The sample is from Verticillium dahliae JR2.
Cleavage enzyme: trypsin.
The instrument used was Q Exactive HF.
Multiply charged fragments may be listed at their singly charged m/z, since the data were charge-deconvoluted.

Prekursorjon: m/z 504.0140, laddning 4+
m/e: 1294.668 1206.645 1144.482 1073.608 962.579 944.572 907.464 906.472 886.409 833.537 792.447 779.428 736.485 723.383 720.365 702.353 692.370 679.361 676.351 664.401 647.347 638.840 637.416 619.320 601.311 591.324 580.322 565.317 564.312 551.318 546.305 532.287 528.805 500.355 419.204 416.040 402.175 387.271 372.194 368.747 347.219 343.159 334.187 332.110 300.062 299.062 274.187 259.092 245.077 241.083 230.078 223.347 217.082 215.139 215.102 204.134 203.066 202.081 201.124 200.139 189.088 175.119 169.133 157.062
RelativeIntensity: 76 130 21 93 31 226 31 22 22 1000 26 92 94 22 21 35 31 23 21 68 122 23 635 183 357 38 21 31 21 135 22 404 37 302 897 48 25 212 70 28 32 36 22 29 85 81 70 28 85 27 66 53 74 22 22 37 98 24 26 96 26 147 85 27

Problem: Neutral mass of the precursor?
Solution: Taking the proton mass 1.00728 off the m/z and then multiplying by 4 gives 2012.027 Da.

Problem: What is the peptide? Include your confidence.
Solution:
- RFDLSTSDEEPVHLIVR [0.99]

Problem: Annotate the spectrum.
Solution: 175.119 [y1] | 189.088 [ST internal] | 201.124 [LS internal] | 203.066 [SD internal] | 217.082 [DE-CO internal] | 241.083 [EE-H2O internal] | 245.077 [DE internal] | 259.092 [EE internal] | 274.187 [y2] | 332.110 [SDE internal] | 334.187 [PVH internal] | 368.747 [y6++] | 387.271 [y3] | 402.175 [b3-NH3] | 419.204 [b3] | 500.355 [y4] | 532.287 [b4] | 591.324 [a5] | 601.311 [b5-H2O] | 619.320 [b5] | 637.416 [y5] | 647.347 [y11++] | 692.370 [a6] | 702.353 [b6-H2O] | 720.365 [b6] | 736.485 [y6] | 833.537 [y7] | 944.572 [y8-H2O] | 962.579 [y8] | 1073.608 [y9-H2O] | 1206.645 [y10]